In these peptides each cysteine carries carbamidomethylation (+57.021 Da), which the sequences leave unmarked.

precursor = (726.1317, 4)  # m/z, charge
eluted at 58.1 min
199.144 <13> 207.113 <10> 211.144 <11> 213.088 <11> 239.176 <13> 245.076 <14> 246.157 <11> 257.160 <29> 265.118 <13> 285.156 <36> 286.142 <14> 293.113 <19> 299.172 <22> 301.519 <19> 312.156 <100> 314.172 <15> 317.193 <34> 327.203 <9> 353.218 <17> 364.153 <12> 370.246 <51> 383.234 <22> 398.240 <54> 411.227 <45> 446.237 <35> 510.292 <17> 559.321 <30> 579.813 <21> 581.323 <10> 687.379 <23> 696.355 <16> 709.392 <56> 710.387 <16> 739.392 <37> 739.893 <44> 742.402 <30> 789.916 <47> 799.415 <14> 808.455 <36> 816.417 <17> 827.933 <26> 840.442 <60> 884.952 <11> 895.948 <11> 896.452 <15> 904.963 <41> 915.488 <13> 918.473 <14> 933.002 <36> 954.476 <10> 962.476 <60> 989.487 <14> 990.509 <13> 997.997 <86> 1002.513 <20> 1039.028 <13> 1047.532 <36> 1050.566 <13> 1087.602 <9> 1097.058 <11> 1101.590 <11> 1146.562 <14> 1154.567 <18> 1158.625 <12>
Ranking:
1) LAGGVPVDVVADETTGYRVSVEQLEAAR (99%)
Theoretical neutral mass: 2900.4880 Da | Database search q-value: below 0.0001 | Measured neutral mass: 2900.498 Da | Order not shown by the fragments: L1-G4, P6-V7, G16-R18, A27-R28
Labelled peaks: y2 = 246.157, y3 = 317.193, y4 = 446.237, y5 = 559.321, y6 = 687.379, y7 = 816.417, y8 = 915.488, y9 = 1002.513, y10 = 1101.590, y13^2+ = 739.392, y14^2+ = 789.916, y15^2+ = 840.442, y16^2+ = 904.963, y17^2+ = 962.476, y18^2+ = 997.997, y19^2+ = 1047.532, y20^2+ = 1097.058, y21^2+ = 1154.567, b4 = 299.172, b5 = 398.240, b8 = 709.392, b9 = 808.455, y16-H2O^2+ = 895.948, y16-NH3^2+ = 896.452, y18-NH3^2+ = 989.487, a5 = 370.246, VV internal = 199.144, DE internal = 245.076, AGGV internal = 285.156, VAD internal = 286.142, PVD internal = 312.156, VDV internal = 314.172, GVPV internal = 353.218, VPVD internal = 411.227, PVDVV internal = 510.292, y13^2+ iso1 = 739.893

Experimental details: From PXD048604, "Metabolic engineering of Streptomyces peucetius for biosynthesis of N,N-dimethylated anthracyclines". Sampled organism(s): Streptomyces peucetius subsp. caesius. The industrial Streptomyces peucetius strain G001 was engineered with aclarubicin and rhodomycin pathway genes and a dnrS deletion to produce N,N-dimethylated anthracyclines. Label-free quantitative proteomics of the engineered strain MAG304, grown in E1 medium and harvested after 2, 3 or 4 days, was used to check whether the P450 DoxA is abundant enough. Peptides were produced with trypsin as the protease. How were the spectra acquired? On Q Exactive HF, using HCD.